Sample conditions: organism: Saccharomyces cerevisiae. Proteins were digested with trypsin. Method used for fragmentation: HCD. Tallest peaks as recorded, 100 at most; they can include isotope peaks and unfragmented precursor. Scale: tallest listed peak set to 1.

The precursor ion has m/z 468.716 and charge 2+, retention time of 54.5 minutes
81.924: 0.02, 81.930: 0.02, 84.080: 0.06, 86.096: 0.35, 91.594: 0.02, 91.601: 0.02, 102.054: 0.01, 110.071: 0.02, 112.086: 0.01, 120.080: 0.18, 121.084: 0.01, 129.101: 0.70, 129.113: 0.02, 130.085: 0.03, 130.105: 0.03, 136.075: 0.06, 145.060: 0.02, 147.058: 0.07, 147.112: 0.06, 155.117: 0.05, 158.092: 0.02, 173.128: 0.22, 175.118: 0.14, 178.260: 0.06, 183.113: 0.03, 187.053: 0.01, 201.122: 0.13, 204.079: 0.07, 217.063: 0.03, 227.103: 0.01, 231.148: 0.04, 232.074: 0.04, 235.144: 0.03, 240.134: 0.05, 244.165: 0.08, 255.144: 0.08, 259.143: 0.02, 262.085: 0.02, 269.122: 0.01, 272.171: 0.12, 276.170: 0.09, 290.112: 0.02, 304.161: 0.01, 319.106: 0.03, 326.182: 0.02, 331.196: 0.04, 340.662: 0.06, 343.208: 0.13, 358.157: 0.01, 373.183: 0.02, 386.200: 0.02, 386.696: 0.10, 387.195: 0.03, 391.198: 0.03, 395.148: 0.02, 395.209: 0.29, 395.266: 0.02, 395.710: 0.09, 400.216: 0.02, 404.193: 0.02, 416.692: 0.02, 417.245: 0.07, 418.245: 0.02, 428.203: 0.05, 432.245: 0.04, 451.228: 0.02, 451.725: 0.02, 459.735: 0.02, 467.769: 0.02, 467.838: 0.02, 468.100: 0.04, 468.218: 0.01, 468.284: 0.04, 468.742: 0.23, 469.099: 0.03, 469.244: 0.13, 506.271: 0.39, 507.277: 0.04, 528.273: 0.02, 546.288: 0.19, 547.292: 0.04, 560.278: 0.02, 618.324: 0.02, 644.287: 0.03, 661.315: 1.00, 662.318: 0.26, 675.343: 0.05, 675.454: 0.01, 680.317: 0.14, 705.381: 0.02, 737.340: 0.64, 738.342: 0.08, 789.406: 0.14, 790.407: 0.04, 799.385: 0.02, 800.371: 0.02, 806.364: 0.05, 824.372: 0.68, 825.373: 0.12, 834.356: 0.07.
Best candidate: M[Oxidation]NGWTSPK, 0.90
Mods: oxidation on M1 | Calculated mass: 935.4171 Da | Intensity explained: 13% | Bond coverage: 6 of 7 | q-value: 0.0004 | Measured neutral mass: 935.417 Da
Fragment annotation:
ion	m/z
y1	147.112
y2	244.165
y3	331.196
y4	432.245
y5	618.324
y6	675.343
b2	262.085
b3	319.106
y1-H2O	129.101
y1-NH3	130.085
imm(K-NH3)	84.080
y1-H2O+i	130.105